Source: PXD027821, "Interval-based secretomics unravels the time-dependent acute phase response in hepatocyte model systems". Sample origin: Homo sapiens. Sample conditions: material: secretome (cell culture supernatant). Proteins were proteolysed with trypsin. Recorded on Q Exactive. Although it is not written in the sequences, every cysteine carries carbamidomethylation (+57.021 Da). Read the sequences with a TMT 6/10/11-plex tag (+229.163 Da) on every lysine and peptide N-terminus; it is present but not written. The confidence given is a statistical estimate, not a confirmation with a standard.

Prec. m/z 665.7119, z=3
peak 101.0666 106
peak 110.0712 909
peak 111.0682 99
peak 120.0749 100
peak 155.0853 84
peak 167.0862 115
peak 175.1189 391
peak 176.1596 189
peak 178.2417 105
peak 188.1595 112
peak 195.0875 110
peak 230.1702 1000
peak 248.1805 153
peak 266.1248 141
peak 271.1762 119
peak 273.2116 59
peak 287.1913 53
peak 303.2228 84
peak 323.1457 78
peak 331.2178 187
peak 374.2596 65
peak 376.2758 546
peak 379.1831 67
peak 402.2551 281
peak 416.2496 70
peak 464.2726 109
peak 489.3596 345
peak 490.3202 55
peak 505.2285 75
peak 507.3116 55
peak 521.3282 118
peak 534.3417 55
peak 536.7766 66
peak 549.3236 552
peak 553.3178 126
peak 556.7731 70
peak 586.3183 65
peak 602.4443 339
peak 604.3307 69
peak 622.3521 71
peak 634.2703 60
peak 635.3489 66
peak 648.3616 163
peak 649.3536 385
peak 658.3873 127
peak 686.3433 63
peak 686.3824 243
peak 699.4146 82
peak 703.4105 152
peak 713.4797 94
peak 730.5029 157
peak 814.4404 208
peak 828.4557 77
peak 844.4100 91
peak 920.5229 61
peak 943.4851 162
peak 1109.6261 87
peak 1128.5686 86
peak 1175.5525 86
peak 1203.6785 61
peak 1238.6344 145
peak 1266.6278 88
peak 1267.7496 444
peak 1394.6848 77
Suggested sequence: TAFHQEQGHQLLK
Certainty: confident
Chemical formula: C84[13C]8H145N23[15N]2O24 | Intensity explained: 55% | Backbone bonds with an ion: 11 of 12 | Organism: Homo sapiens | Precursor neutral mass: 1994.114 Da | Residues whose order the peaks leave open: Q7-G8
Labelled peaks:
230.17 → intact tag
110.07 → H immonium
549.32 → b3
376.28 → y1
489.36 → y2
602.44 → y3
402.26 → b2
686.38 → b4
814.44 → b5
331.22 → b1
943.49 → b6
730.50 → y4
266.12 → internal HQ
658.39 → a4
521.33 → a3
195.09 → internal GH
713.48 → y4-NH3
1128.57 → b8
303.22 → a1
323.15 → internal QGH
374.26 → a2